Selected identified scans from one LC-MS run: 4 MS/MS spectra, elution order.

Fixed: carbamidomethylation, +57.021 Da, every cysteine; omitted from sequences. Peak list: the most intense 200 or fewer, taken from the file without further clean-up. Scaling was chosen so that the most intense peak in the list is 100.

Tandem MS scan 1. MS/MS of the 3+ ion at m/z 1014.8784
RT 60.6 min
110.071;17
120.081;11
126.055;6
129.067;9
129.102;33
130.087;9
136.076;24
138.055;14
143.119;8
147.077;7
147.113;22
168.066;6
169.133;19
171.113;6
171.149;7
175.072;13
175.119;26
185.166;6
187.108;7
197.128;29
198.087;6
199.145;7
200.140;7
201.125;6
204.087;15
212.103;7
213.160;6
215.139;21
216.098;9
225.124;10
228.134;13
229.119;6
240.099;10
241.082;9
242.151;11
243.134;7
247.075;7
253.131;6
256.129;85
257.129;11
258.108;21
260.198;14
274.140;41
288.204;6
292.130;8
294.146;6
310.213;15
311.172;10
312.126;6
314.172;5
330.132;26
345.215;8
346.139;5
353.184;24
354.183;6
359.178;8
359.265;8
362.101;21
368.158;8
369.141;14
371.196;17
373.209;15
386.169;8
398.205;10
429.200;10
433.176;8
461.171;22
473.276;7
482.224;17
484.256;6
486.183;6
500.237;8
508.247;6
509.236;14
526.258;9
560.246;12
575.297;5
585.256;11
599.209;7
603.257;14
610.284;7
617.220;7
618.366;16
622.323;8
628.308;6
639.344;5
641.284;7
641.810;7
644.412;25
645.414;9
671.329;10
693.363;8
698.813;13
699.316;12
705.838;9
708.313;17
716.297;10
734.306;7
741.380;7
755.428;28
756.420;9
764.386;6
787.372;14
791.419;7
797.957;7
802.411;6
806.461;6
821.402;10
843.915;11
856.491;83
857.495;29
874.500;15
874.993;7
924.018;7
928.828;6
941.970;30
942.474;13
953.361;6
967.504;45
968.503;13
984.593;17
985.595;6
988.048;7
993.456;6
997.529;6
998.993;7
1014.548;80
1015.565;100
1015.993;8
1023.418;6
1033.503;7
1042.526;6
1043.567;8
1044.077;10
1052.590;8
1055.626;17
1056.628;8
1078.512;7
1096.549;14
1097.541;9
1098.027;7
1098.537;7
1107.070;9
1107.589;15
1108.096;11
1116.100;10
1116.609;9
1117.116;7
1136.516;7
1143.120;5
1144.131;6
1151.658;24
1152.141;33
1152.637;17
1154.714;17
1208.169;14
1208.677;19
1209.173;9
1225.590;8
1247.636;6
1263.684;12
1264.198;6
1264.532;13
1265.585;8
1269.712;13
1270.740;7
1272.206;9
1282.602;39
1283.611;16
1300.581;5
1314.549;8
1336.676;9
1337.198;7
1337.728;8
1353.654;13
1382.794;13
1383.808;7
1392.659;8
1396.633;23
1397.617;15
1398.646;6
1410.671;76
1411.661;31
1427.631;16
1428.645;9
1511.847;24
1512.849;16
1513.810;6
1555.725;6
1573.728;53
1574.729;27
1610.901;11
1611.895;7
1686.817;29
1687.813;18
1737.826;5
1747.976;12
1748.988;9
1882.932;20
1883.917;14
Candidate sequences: {"ELQEQLAQQQVHVELDVAKPDLTAALR": 0.98}
Modifications: none
Chemical formula: C132H220N38O44
Intensity explained: 25%
Bonds covered: 20 of 26
Neutral mass: 3041.613 Da
Ions assigned:
ion	m/z
Imm-H	110.071
y1	175.119
a2	215.139
b2-H2O	225.124
b2	243.134
y2	288.204
b3-H2O	353.184
int. QEQ-H2O	368.158
b3	371.196
int. QEQ	386.169
b4-H2O	482.224
int. QQQV	484.256
b4	500.237
b5-H2O	610.284
y6	644.412
y6+i	645.414
b6	741.380
y14^2	756.420
y8	856.491
y8+i	857.495
y16^2	874.500
y17^2	924.018
y9	984.593
y9+i	985.595
y18^2	988.048
y19-NH3^2	1043.567
y19-NH3^2+i	1044.077
y10	1055.626
y10+i	1056.628
y20-NH3^2	1107.589
y20-NH3^2+i	1108.096
y20^2	1116.100
y20^2+i	1116.609
y20^2+2i	1117.116
y21-NH3^2	1143.120
y11	1154.714
y22^2	1208.169
y22^2+i	1208.677
y22^2+2i	1209.173
b22-H2O^2	1247.636
y23-NH3^2	1263.684
y12	1269.712
y23^2	1272.206
y13	1382.794
y13+i	1383.808
y14	1511.847
y14+i	1512.849
b13-H2O	1513.810
y15	1610.901
y15+i	1611.895
y16	1747.976
y16+i	1748.988

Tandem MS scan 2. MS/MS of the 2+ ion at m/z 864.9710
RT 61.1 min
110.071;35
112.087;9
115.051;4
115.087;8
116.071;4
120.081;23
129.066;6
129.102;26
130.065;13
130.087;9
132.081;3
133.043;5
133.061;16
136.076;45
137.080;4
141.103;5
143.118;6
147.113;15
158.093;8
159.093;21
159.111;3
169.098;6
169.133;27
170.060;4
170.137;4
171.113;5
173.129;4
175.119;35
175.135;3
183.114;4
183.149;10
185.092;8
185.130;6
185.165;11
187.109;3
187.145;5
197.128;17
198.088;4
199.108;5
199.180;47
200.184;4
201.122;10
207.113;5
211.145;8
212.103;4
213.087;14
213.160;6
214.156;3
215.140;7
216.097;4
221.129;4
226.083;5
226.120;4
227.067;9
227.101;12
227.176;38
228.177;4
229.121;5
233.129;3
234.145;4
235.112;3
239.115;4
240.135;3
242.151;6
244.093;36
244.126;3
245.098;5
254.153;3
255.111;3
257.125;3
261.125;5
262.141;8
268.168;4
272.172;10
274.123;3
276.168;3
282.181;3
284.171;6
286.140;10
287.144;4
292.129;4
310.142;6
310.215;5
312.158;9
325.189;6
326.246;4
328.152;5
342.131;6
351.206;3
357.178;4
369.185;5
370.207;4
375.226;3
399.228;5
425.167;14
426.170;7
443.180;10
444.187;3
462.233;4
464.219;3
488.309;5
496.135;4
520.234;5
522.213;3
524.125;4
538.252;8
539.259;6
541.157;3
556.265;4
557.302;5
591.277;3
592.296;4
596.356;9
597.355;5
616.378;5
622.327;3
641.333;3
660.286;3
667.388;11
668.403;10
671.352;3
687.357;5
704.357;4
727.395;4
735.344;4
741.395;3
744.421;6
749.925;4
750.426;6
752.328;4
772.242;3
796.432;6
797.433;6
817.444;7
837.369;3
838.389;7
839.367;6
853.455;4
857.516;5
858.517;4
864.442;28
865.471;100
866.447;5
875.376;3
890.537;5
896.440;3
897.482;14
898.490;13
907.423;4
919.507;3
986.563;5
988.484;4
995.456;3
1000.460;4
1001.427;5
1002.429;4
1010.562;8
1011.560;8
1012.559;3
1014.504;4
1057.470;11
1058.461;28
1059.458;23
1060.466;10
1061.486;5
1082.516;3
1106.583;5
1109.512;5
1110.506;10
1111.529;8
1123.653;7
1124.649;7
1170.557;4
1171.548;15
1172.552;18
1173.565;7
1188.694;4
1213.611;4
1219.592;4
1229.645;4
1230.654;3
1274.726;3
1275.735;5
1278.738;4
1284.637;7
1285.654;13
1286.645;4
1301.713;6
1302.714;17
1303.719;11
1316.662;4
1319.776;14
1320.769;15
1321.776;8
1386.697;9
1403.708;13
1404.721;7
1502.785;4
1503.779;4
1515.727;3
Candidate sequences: {"IIVSSNEEIQQLLDK": 0.99}
Modifications: none
Chemical formula: C75H129N19O27
Intensity explained: 15%
Bonds covered: 12 of 14
Neutral mass: 1727.927 Da
Ions assigned:
ion	m/z
y1-H2O	129.102
y1-NH3	130.087
y1	147.113
a2	199.180
a2+i	200.184
b2	227.176
b2+i	228.177
y2-H2O	244.126
y2	262.141
b3	326.246
y3	375.226
y4	488.309
y5	616.378
y6-NH3	727.395
y6	744.421
y7	857.516
y7+i	858.517
y8	986.563
y10	1229.645
y10+i	1230.654
y11	1316.662
y12-NH3	1386.697
y12	1403.708
y12+i	1404.721
y13	1502.785
y13+i	1503.779

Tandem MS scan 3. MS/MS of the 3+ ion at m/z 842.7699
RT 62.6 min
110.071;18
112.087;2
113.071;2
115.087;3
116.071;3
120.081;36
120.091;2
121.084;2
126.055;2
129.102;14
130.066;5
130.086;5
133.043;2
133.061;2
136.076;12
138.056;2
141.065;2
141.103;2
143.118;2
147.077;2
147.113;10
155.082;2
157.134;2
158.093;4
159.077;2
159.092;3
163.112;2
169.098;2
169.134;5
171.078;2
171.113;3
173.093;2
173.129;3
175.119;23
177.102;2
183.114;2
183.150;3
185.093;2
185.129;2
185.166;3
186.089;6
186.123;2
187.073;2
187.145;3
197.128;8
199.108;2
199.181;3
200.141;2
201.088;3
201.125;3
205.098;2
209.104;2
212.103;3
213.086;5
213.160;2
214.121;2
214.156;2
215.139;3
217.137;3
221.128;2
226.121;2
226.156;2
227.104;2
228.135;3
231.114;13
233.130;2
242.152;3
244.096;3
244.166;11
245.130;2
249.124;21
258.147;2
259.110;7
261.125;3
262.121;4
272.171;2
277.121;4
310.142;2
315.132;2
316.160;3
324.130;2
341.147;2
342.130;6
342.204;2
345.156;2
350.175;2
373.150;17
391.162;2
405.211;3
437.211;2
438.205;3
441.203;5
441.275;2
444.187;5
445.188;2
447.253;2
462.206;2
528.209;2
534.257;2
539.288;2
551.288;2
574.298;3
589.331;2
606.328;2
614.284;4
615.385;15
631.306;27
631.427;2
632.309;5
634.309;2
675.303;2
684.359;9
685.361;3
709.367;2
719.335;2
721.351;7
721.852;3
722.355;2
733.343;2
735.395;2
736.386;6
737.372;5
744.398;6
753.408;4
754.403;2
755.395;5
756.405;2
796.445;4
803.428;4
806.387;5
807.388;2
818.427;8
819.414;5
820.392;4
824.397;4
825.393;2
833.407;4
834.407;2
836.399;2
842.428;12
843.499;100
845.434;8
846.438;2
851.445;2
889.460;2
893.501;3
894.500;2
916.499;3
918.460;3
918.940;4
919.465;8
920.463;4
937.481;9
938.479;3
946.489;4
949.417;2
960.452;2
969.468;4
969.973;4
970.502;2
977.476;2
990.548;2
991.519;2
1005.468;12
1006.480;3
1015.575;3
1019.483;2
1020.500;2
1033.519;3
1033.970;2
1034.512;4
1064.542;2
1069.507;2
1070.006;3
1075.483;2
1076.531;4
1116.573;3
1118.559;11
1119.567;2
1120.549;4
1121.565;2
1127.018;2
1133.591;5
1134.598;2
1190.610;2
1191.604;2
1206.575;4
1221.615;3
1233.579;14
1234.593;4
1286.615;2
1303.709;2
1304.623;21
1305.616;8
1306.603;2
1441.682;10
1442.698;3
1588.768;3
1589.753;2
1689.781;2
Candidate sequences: {"VTLNDGHSIPVLGFGTYAPDEVPK": 0.99}
Modifications: none
Chemical formula: C115H176N28O36
Intensity explained: 24%
Bonds covered: 14 of 23
Neutral mass: 2525.288 Da
Ions assigned:
ion	m/z
Imm-H	110.071
Imm-F	120.081
Imm-F+i	121.084
y1-H2O	129.102
y1-NH3	130.086
Imm-Y	136.076
y1	147.113
a2	173.129
b2-H2O	183.114
b2	201.125
y2-H2O	226.156
y2	244.166
int. GFG	262.121
int. PDE	342.130
int. PDEV	441.203
y6	684.359
y6+i	685.361
a7	709.367
b7	737.372
y7	755.395
y7+i	756.405
b8-H2O	806.387
b8-H2O+i	807.388
b8	824.397
b8+i	825.393
y8	918.460
b9-H2O	919.465
b9-H2O+i	920.463
b9	937.481
b9+i	938.479
b19^2	970.502
b20-NH3^2	1019.483
b10	1034.512
y10	1076.531
b11-NH3	1116.573
b11	1133.591
b11+i	1134.598
b23^2	1190.610
y11-NH3	1206.575
b13	1303.709
Likely also present: EFNAETFTFHADICTLPETER/3 at m/z 843.38, with y1 175.119, b2 277.121, b3 391.162, y3 405.211, y4 534.257, y5 631.306, y7 845.434, y8 1005.468, y9 1118.559, y10 1233.579, y11 1304.623, y12 1441.682

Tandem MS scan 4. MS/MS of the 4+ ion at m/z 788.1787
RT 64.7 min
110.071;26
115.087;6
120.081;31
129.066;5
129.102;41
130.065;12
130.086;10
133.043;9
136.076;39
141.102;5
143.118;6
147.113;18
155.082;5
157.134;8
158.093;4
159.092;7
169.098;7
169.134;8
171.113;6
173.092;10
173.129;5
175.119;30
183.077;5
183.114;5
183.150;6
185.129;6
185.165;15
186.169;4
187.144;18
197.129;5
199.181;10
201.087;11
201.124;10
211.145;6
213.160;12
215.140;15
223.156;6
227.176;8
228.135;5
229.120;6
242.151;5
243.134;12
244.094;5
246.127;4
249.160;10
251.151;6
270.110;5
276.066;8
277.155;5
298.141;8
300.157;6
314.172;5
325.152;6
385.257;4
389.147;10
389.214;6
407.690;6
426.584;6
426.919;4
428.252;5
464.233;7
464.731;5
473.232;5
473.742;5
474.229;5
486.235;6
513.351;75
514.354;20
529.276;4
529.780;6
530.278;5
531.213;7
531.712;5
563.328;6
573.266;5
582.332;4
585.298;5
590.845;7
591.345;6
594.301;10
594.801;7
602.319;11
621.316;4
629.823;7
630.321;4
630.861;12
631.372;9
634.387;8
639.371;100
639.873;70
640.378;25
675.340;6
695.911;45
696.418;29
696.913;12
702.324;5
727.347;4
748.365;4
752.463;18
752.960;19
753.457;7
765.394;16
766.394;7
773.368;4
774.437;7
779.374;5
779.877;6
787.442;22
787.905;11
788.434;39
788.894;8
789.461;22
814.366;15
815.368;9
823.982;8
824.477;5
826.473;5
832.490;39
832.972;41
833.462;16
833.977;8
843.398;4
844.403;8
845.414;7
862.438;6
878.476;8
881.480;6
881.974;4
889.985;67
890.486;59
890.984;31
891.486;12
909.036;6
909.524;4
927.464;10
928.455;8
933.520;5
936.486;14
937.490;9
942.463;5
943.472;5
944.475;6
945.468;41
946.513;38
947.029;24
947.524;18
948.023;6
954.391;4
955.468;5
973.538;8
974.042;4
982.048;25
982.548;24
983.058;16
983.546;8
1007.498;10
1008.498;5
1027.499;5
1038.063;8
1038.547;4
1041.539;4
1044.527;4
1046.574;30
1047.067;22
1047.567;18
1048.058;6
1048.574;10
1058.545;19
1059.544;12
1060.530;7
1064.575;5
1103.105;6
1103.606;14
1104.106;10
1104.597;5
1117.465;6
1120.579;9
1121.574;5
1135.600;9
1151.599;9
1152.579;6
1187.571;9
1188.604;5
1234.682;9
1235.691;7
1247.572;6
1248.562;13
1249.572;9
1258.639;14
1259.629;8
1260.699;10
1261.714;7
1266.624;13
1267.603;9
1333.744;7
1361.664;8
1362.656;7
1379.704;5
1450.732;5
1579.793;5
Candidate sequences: {"KDGNASGTTLLEALDCILPPTRPTDKPLR": 0.90}
Modifications: only the fixed ones
Chemical formula: C135H229N39O45S
Intensity explained: 53%
Bonds covered: 16 of 28
Neutral mass: 3148.686 Da
Ions assigned:
ion	m/z
Imm-C(cam)	133.043
int. AL-CO	157.134
y1-NH3	158.093
y1	175.119
int. LP-CO	183.150
int. AL	185.129
int. TL-CO	187.144
int. TL-H2O	197.129
int. LL-CO	199.181
int. LD-CO	201.124
int. LP	211.145
int. TL	215.140
int. LL	227.176
int. LD	229.120
int. LE	243.134
int. DC	276.066
int. ALD	300.157
int. LEA	314.172
y3	385.257
int. LDC	389.147
b9-H2O^2	407.690
y11^3	426.584
y11^3+i	426.919
b10-H2O^2	464.233
b10-H2O^2+i	464.731
b10^2	473.232
b5	486.235
y4	513.351
y4+i	514.354
b11^2	529.780
b11^2+i	530.278
b6	573.266
y10-NH3^2	582.332
b12-H2O^2	585.298
y10^2	590.845
y10^2+i	591.345
b12^2	594.301
b12^2+i	594.801
b13-NH3^2	621.316
b13^2	629.823
b13^2+i	630.321
y11-NH3^2	630.861
y11^2	639.371
y11^2+i	639.873
y11^2+2i	640.378
y12^2	695.911
y12^2+i	696.418
y12^2+2i	696.913
y13^2	752.463
y13^2+i	752.960
y13^2+2i	753.457
b9-H2O	814.366
b9-H2O+i	815.368
y7	826.473
y15-NH3^2	881.480
y15-NH3^2+i	881.974
y15^2	889.985
y15^2+i	890.486
y15^2+2i	890.984
y15^2+3i	891.486
b10-H2O	927.464
b10	945.468
y16^2	946.513
y17-NH3^2	973.538
y17-NH3^2+i	974.042
y17^2	982.048
y17^2+i	982.548
y18-NH3^2	1038.063
b11-NH3	1041.539
y18^2	1046.574
y18^2+i	1047.067
y18^2+2i	1047.567
b11	1058.545
b11+i	1059.544
y19^2	1103.105
y19^2+i	1103.606
y19^2+2i	1104.106
b13	1258.639
y22^2	1260.699
Likely also present: EASMEGIVTIVGLKPETTYAVR/3 at m/z 788.76, with b2 201.087, y8 936.486, y9 1064.575, y11 1234.682, y12 1333.744

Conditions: organism=Oryctolagus cuniculus. Protein cleavage by trypsin. Source instrument: Orbitrap Exploris 240.